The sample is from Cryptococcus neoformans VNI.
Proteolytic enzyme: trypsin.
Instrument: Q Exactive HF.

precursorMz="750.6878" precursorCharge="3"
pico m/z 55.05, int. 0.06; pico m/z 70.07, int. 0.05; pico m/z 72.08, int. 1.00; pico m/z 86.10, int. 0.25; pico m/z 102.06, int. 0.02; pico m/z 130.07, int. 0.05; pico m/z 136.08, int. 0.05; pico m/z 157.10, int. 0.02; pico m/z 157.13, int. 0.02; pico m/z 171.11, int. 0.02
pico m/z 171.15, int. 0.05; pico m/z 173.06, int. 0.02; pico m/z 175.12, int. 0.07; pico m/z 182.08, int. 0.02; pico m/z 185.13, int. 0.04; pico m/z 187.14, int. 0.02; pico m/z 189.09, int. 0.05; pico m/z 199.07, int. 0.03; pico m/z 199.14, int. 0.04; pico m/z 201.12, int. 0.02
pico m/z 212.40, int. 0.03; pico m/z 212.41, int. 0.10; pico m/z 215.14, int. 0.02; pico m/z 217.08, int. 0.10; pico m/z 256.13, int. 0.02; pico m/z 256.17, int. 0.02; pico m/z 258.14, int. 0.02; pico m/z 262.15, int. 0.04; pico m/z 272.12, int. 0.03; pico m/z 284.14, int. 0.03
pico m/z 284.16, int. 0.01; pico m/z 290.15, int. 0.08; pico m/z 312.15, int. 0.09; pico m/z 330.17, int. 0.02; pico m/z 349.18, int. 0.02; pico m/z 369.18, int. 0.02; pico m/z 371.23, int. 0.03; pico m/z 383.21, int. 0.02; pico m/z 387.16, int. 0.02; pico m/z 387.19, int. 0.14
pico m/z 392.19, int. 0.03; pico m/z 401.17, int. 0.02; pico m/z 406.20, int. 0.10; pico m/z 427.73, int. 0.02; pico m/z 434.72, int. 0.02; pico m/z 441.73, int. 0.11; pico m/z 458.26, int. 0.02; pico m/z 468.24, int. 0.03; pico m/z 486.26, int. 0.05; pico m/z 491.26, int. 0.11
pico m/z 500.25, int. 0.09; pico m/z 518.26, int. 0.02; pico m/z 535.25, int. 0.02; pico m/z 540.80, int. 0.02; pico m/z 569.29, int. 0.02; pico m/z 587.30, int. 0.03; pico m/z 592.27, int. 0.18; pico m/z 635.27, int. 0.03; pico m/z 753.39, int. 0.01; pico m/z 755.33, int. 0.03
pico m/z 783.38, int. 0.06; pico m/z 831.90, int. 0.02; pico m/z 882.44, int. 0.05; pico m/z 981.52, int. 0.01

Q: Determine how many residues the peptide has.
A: A total of 20 residues.

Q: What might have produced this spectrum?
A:
- DRDIPWVVVGDENYGEGSSR 99%

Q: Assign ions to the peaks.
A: 175.12 y1 | 262.15 y2 | 349.18 y3 | 406.20 y4 | 535.25 y5 | 592.27 y6 | 755.33 y7 | 635.27 y12++ | 387.16 b3 | 500.25 b4 | 783.38 b6 | 392.19 b6++ | 882.44 b7 | 441.73 b7++ | 981.52 b8 | 491.26 b8++ | 540.80 b9++ | 290.15 b5-H2O++ | 157.10 internal-VG | 171.15 internal-VV-CO | 173.06 internal-GD | 199.14 internal-VV | 256.17 internal-VVG | 272.12 internal-VGD | 284.14 internal-PW | 383.21 internal-PWV | 401.17 internal-VGDE | 70.07 imm. P | 72.08 imm. V | 86.10 imm. L/I | 102.06 imm. E | 136.08 imm. Y
Looks chimeric with: DTLGVTPNTFRPPYGDIDDR, 3+, precursor 750.37. Ions: 217.08 b2 | 330.17 b3 | 387.19 b4 | 486.26 b5 | 518.26 y4 | 587.30 b6